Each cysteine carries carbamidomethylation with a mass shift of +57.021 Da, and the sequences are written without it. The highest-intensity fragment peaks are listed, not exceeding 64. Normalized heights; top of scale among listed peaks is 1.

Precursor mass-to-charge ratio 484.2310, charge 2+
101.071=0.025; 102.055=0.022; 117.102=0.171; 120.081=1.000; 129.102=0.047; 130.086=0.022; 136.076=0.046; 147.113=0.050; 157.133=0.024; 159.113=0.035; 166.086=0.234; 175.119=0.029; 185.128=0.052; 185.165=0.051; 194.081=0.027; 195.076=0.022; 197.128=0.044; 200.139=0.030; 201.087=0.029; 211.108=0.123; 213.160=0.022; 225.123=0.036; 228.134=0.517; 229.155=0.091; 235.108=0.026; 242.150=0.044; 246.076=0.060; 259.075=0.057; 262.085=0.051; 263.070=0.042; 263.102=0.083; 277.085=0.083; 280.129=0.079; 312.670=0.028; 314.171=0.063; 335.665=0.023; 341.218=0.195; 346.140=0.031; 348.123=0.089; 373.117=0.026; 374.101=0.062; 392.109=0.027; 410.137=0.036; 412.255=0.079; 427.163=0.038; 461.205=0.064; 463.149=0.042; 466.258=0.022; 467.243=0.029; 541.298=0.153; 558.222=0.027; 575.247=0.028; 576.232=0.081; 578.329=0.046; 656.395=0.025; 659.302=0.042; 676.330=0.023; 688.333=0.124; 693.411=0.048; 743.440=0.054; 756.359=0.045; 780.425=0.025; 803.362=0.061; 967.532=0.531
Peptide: VQLAEM[Oxidation]NF
P(correct): 99%
Other candidates: nothing close
PTMs: oxidation on M6 | Molecular formula: C42H66N10O14S | Intensity explained: 61% | Protein match: Cytochrome f (petA, Q3C1I8) | Precursor neutral mass: 966.447 Da | Residues the ladder does not order: V1-Q2
Identified fragments: y1 = 166.086; y2 = 280.129; y3 = 427.163; b2 = 228.134; b3 = 341.218; b4 = 412.255; b5 = 541.298; b6 = 688.333; y2-NH3 = 263.102; y3-NH3 = 410.137; y6-CH4SO = 676.330; b2-NH3 = 211.108; a2 = 200.139; internal LA-CO = 157.133; internal LA = 185.128; internal AE = 201.087; internal QL = 242.150; internal EM[Oxidation]-H2O = 259.075; internal M[Oxidation]N = 262.085; internal EM[Oxidation] = 277.085; internal LAE = 314.171; internal AEM[Oxidation] = 348.123; internal LAEM[Oxidation] = 461.205; imm. Q = 101.071; imm. E = 102.055; imm. F = 120.081

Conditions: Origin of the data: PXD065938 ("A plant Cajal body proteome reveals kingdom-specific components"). Sample origin: Nicotiana benthamiana. Recorded for this sample: material: leaf nuclear fractions and isolated Cajal bodies; extract: fluorescence-activated sorted nuclei and particles, crosslink reversed; method: label-free, Orbitrap Exploris 480, top20 HCD; pooled peak list. Protease for the digest: trypsin. The software merged each recognised isotope cluster into one peak at charge 1.